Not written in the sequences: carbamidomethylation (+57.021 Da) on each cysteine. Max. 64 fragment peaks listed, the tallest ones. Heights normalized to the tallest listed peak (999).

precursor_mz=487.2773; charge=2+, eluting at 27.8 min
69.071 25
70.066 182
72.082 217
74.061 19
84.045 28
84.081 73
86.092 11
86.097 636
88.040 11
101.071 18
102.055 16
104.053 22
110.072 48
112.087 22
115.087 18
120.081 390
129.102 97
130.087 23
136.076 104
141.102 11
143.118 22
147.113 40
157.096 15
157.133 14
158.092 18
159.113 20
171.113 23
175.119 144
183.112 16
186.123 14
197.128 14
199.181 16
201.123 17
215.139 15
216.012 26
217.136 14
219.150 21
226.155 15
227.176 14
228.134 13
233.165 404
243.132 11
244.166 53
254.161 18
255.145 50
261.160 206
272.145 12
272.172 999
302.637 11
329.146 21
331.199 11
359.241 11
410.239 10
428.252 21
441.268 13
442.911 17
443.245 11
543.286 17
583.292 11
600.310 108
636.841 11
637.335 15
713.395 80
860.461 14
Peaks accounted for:
  175.119 y1
  272.172 y2
  543.286 y5
  272.145 y5^2
  600.310 y6
  713.395 y7
  860.461 y8
  261.160 b2
  158.092 y1-NH3
  254.161 y2-H2O
  255.145 y2-NH3
  233.165 a2
  129.102 int(GV-CO)
  143.118 int(IG-CO)
  157.096 int(GV)
  171.113 int(IG)
  228.134 int(IGG)
  329.146 int(GGVD)
  70.066 Imm-P
  72.082 Imm-V
  86.097 Imm-L/I
  88.040 Imm-D
  112.087 Imm-R-NH3
  120.081 Imm-F
ID: IFIGGVDPR - 0.99
Elemental formula: C45H72N12O12
Monoisotopic mass: 972.5393 Da
Cleavages seen: 6 of 8
Organism: Echinococcus multilocularis
Precursor neutral mass: 972.540 Da

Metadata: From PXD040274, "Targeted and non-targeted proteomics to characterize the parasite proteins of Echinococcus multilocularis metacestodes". The sample was taken from Echinococcus multilocularis. Vesicle tissue lysed in 8 M urea, reduced, alkylated, short SDS-PAGE, lane cut into five slices, in-gel trypsin digestion; nanoLC C18 40-min gradient on Q Exactive, data-dependent top-10 label-free acquisition. Conditions of this sample: material: metacestode vesicle tissue; method: nanoLC C18, Q Exactive, data-dependent label-free. The protease here was trypsin. How were the ions fragmented? By HCD.